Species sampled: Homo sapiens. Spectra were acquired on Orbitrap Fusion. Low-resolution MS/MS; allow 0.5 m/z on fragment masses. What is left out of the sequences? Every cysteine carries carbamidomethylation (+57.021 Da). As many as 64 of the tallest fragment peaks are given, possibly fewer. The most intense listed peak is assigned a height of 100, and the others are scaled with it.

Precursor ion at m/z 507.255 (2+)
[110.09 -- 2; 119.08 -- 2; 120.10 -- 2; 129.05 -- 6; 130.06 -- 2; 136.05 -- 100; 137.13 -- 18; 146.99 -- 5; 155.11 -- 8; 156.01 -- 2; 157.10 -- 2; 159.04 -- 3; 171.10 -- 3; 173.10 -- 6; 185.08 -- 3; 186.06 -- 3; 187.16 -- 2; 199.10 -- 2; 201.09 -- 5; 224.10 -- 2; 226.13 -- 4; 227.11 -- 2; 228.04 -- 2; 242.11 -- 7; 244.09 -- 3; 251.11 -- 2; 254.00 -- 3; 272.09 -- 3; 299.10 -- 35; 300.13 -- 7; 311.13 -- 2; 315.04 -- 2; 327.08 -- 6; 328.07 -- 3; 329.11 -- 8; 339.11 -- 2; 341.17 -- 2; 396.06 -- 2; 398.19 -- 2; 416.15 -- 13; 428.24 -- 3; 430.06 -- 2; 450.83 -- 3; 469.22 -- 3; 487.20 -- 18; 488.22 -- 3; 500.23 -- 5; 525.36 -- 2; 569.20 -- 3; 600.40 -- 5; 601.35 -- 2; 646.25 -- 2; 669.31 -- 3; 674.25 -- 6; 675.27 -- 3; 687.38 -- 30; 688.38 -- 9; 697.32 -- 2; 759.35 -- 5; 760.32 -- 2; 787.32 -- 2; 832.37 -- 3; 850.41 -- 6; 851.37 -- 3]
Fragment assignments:
155.11: y1+ +K[Label:13C(6)15N(2)]
242.11: y2+ +S
329.11: y3+ +S
416.15: y4+ +S
487.20: y5+ +A
244.09: y5++
600.40: y6+ +I
687.38: y7+ +S
850.41: y8+ +Y
327.08: b2+ +YY
224.10: y2-H2O+
398.19: y4-H2O+
469.22: y5-H2O+
669.31: y7-H2O+
832.37: y8-H2O+
299.10: a2+
488.22: y5+ iso1
601.35: y6+ iso1
688.38: y7+ iso1
851.37: y8+ iso1
Potential peptides: {"YYSIASSSK[Label:13C(6)15N(2)]": "99%"}
Modifications: a heavy SILAC label on K9
Source protein: NADPH--cytochrome P450 reductase (POR, P16435)
Location: 455-463
Organism: Homo sapiens
Order taken from the database: none